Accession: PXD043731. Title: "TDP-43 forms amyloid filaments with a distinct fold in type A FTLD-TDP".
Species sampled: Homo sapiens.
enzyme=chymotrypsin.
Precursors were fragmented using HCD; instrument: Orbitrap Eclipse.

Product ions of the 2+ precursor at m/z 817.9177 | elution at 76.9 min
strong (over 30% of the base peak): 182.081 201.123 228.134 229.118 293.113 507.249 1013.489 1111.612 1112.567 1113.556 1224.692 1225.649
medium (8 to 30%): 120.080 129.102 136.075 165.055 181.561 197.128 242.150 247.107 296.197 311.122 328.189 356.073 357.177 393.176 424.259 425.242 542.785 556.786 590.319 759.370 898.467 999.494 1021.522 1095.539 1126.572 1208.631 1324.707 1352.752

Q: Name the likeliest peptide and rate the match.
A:
1. LNEENKGLDVLVEY (near certain, 99%)

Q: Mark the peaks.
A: 182.081 = y1, 311.122 = y2, 228.134 = b2, 357.177 = b3, 898.467 = b8, 1013.489 = b9, 507.249 = b9^2+, 1112.567 = b10, 556.786 = b10^2+, 1225.649 = b11, 1324.707 = b12, 293.113 = y2-18, 1095.539 = b10-17, 1208.631 = b11-17, 201.123 = LD-28 internal, 229.118 = LD internal, 328.189 = LDV internal, 136.075 = Y immonium

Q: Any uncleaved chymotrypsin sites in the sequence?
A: The count is 3, after L1, L8 and L11.

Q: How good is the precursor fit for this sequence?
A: The calculated m/z equals 817.9172; accordingly, the error equals +0.6 ppm.

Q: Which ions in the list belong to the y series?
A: y1 and y2.

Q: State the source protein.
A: Formin-like protein 2 (FMNL2, Q96PY5), residues 126 to 139.